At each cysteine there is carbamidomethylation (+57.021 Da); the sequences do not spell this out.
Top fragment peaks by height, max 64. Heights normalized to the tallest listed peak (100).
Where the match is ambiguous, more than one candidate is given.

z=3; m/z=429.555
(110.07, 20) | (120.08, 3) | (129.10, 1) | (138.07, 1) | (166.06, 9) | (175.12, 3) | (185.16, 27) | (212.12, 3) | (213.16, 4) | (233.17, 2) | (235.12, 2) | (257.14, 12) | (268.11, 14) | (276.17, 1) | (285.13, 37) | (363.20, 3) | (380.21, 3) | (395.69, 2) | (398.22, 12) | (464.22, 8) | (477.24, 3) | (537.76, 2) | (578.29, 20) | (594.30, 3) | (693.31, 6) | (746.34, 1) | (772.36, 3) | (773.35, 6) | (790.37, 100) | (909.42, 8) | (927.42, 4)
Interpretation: VIFHPDTNSTR [very high, 99%]
Chemical formula: C56H87N17O18
Backbone bonds with an ion: 10 of 10
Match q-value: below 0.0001
Protein: RFX-type winged-helix domain-containing protein (SMACR_06319, A0A8S8ZWJ4)
Position in protein: 102-112
Taxon: Sordaria macrospora
Neutral mass: 1285.643 Da
Marked peaks:
(110.07, 20) imm. H | (120.08, 3) imm. F | (129.10, 1) unknown | (138.07, 1) unknown | (166.06, 9) unknown | (175.12, 3) y1 | (185.16, 27) a2 | (212.12, 3) unknown | (213.16, 4) b2 | (233.17, 2) unknown | (235.12, 2) internal-HP | (257.14, 12) internal-FH-CO | (268.11, 14) unknown | (276.17, 1) y2 | (285.13, 37) internal-FH | (363.20, 3) y3 | (380.21, 3) unknown | (395.69, 2) y7²⁺ | (398.22, 12) internal-IFH | (464.22, 8) y8²⁺ | (477.24, 3) y4 | (537.76, 2) y9²⁺ | (578.29, 20) y5 | (594.30, 3) y10²⁺ | (693.31, 6) y6 | (746.34, 1) unknown | (772.36, 3) y7-H2O | (773.35, 6) y7-NH3 | (790.37, 100) y7 | (909.42, 8) y8-H2O | (927.42, 4) y8

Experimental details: Biological source: Sordaria macrospora. Recorded for this sample: strain: R19027 (wild type); genotype: wild type; genome: PRJNA391581; material: mycelium; time: 7 days; medium: BMM liquid medium; method: trypsin digestion, pH 8. The digestion used trypsin.